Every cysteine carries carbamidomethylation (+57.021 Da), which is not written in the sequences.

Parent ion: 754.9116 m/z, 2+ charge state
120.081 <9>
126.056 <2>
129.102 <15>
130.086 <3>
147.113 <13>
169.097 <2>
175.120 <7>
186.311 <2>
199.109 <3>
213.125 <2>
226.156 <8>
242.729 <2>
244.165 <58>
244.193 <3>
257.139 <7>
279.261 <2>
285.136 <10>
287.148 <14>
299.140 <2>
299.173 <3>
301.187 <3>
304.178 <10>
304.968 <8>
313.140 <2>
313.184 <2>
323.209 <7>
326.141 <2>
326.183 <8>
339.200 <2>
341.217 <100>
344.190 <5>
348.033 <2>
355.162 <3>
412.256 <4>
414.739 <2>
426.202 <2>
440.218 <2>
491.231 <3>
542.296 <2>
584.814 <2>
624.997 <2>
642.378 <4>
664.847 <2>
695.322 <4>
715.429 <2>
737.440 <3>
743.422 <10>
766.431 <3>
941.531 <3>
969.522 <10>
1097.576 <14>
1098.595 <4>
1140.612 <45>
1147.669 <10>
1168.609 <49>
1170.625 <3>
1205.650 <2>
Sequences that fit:
#1 FRPLQTPEQAPPK | almost certain, 99%
Elemental formula: C69H109N19O19
Organism: Mus musculus
Residues whose order the peaks leave open: F1-R2, P3-Q5, P7-E8
Labelled peaks: 341.217 = y3+ | 244.165 = y2+ | 1168.609 = b10+ | 1140.612 = a10+ | 129.102 = y1-H2O+ | 287.148 = b2-NH3+ | 1097.576 = b9+ | 147.113 = y1+ | 743.422 = b6+ | 969.522 = b8+ | 304.178 = b2+ | 120.081 = imm. F | 226.156 = y2-H2O+ | 323.209 = y3-H2O+ | 412.256 = y4+ | 642.378 = b5+ | 130.086 = y1-NH3+ | 199.109 = int(TP) | 355.162 = int(PEQ) | 1205.650 = y11+ | 715.429 = a6+ | 426.202 = int(PEQA) | 584.814 = b10++ | 169.097 = int(AP)

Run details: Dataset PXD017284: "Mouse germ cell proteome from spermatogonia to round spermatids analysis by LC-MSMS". Derived from Mus musculus. Sample conditions: material: male germ cells; fraction: fraction 4. Proteins were proteolysed with trypsin. Spectra were acquired by HCD fragmentation; the instrument was Q Exactive HF.